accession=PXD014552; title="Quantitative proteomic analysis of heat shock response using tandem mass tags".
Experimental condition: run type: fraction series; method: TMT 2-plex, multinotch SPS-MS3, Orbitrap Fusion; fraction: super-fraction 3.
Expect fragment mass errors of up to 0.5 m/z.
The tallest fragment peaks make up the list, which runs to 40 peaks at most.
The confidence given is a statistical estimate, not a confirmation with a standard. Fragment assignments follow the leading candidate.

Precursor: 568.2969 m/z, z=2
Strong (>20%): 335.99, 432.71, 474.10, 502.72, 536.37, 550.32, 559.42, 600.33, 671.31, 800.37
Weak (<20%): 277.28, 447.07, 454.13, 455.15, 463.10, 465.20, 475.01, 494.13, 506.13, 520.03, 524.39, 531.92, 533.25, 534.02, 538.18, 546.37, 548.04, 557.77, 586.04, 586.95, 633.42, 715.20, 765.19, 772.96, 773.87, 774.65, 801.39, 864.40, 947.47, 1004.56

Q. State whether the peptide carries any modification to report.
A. Yes, it carries a TMT 6/10/11-plex tag on the N-terminus and oxidation on M6.

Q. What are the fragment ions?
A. 335.99 -> y3 | 447.07 -> y4-18 | 454.13 -> b2-18 | 465.20 -> y4 | 536.37 -> y5 | 559.42 -> precursor-18(2+) | 600.33 -> b3 | 671.31 -> b4 | 800.37 -> b5 | 801.39 -> b5 isotope | 947.47 -> b6 | 1004.56 -> b7

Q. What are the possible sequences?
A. (tmt)-ELQAEM(ox)GL
Assignment confidence: 0.99
Close rivals: nothing close

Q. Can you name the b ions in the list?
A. b3, b4, b5, b6 and b7.

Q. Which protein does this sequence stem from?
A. Vacuolar-sorting protein SNF7 (SNF7, P39929), residues 233 to 240.

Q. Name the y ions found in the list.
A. y3, y4 and y5.

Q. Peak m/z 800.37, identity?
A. The ion b5 gives the peak at m/z 800.37; it corresponds to the first 5 residues (ELQAE), charge 1+.